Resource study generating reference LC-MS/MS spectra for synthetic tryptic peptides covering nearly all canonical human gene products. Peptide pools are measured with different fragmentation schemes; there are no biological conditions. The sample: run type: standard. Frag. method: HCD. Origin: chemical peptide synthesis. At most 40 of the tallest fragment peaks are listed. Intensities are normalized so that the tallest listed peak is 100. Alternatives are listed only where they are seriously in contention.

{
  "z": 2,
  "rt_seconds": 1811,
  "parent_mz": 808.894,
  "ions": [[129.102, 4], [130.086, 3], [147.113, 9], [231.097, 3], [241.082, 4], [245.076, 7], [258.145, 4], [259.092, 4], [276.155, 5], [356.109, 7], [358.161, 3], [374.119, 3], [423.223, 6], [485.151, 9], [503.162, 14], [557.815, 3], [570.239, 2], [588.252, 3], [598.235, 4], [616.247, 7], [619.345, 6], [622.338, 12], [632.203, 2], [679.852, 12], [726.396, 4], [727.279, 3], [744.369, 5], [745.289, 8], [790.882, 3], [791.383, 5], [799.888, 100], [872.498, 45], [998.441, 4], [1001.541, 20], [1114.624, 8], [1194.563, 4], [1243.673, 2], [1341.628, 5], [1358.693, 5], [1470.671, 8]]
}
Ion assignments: 147.11 [y1+ +K]; 276.16 [y2+ +E]; 423.22 [y3+ +F]; 619.35 [y5+ +PV]; 872.50 [y7+ +PR]; 1001.54 [y8+ +E]; 1114.62 [y9+ +I]; 557.82 [y9++]; 1243.67 [y10+ +E]; 622.34 [y10++]; 1358.69 [y11+ +D]; 679.85 [y11++]; 744.37 [y12++ +E]; 259.09 [b2+ +EE]; 374.12 [b3+ +D]; 503.16 [b4+ +E]; 616.25 [b5+ +I]; 745.29 [b6+ +E]; 998.44 [b8+ +PR]; 1194.56 [b10+ +PV]; 1341.63 [b11+ +F]; 1470.67 [b12+ +E]; 129.10 [y1-H2O+]; 130.09 [y1-NH3+]; 258.15 [y2-H2O+]; 241.08 [b2-H2O+]; 356.11 [b3-H2O+]; 485.15 [b4-H2O+]; 598.24 [b5-H2O+]; 727.28 [b6-H2O+]; 231.10 [a2+]; 588.25 [a5+]; 799.89 [prec-H2O++]; 245.08 [int ED]; 358.16 [int DEI]; 726.40 [int PRPVFE]
Peptide matches: {"EEDEIEPRPVFEK": 0.99}
Modified residues: none | Share of listed intensity explained: 97% | Measured neutral mass: 1615.773 Da